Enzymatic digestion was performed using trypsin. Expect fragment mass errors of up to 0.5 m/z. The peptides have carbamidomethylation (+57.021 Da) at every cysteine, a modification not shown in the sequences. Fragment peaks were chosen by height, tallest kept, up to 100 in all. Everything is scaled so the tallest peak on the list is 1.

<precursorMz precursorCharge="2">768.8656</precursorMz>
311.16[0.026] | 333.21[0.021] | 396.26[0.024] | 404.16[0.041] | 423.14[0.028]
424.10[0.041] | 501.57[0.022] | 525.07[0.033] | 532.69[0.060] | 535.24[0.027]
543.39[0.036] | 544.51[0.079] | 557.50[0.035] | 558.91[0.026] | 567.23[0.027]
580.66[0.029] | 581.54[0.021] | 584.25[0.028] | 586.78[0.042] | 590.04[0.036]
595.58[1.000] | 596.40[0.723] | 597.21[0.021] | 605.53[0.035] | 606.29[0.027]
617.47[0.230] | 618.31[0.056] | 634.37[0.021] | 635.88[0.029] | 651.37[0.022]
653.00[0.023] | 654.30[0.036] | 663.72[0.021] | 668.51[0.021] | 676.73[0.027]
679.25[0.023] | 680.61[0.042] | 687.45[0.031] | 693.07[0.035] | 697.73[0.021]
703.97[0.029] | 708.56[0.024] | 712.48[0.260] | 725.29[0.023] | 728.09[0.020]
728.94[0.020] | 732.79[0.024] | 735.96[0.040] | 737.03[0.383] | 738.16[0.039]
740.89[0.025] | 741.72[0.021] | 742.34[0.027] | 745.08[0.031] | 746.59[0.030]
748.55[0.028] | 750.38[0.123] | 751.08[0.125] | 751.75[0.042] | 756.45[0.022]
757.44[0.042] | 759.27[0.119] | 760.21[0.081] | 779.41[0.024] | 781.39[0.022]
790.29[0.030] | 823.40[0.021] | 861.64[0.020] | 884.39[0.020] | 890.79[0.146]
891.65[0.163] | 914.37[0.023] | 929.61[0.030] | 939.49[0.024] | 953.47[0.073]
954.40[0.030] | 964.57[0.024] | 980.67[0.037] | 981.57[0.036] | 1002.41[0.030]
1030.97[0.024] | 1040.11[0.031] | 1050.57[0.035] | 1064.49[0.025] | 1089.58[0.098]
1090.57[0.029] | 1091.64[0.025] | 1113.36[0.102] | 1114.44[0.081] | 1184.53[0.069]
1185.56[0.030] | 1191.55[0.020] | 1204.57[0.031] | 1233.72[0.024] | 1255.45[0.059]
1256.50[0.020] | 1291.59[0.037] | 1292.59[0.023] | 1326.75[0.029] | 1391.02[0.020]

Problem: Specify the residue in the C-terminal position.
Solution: Residue: lysine (K).

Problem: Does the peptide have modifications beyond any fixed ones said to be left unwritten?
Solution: Yes, the peptide bears oxidation on M9.

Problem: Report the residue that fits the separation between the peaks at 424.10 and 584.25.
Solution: The two peaks differ by 160.15; this matches cysteine (C) with carbamidomethylation, residue mass 160.03.

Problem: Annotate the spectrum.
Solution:
y3 333.21
a5 396.26
y4 404.16
b5 424.10
y5 535.24
b6 584.25
y6 634.37
y14^2+ 712.48
y7 781.39
y9 953.47
y9 iso1 954.40
b10 1002.41
y10 1113.36
y10 iso1 1114.44
y11 1184.53
y11 iso1 1185.56
b12 1204.57
y12 1255.45
y12 iso1 1256.50
b13 1291.59
b13 iso1 1292.59

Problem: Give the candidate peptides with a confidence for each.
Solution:
1. LPAAACGDM(ox)VMASVK | 99%

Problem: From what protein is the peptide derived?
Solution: Uncharacterized protein (CHLRE_04g211800v5, A8J9W0), residues 52 to 66.

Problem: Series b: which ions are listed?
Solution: b5, b6, b10, b12 and b13.